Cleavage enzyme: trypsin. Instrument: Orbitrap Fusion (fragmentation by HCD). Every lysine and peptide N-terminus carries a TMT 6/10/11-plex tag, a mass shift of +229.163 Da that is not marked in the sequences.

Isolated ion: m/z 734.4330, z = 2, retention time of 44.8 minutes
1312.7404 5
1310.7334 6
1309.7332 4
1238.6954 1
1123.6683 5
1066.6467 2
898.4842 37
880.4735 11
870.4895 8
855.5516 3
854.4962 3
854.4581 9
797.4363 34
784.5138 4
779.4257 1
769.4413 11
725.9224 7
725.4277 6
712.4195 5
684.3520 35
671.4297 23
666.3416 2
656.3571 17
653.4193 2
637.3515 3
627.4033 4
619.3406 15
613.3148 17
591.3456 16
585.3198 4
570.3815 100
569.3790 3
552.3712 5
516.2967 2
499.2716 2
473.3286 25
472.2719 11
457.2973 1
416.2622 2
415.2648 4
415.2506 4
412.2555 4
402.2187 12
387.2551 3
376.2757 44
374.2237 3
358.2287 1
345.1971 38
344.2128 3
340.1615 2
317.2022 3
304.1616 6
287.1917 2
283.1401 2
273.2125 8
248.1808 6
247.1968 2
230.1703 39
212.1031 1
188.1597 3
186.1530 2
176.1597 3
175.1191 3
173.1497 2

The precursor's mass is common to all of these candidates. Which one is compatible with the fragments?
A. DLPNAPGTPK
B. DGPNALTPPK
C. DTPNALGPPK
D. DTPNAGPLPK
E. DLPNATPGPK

Result: B, DGPNALTPPK. Looking at matched b and y ions, we get 4 for A, 15 for B, 7 for C, 4 for D and 5 for E.

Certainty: near certain
Fragment ions: y3 at 570.3815, y1 at 376.2757, whole tag at 230.1703, b1 at 345.1971, b7 at 898.4842, b5 at 684.3520, b6 at 797.4363, y2 at 473.3286, y4 at 671.4297, b4 at 613.3148, a5 at 656.3571, b2 at 402.2187, a6 at 769.4413, b7-18 at 880.4735, a7 at 870.4895, p-17^2 at 725.9224, p-18^2 at 725.4277, y9 at 1123.6683, y3-18 at 552.3712, y5 at 784.5138, a4 at 585.3198, y6 at 855.5516, a2 at 374.2237, a1 at 317.2022, int(PNA) at 283.1401, y4-18 at 653.4193, b3 at 499.2716, int(GPNA) at 340.1615, b5-18 at 666.3416, y8 at 1066.6467, b6-18 at 779.4257, int(PN) at 212.1031